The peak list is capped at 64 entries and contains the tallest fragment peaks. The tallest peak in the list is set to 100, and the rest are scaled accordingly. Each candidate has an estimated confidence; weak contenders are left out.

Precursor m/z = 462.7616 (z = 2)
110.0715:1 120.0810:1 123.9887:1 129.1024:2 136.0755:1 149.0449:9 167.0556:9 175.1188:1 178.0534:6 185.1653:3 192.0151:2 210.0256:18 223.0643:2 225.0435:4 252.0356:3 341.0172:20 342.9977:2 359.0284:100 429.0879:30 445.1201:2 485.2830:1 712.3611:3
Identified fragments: y6 = 712.36; y1-H2O = 129.10; a2 = 185.17; imm H = 110.07
Suggested sequence: VLAELHDK (low)
Observed mass: 923.509 Da

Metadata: Digested with trypsin. The experiment used Orbitrap Fusion as its mass spectrometer. These are deconvoluted peaks, so an ion of higher charge, the precursor included, can appear at its 1+ m/z.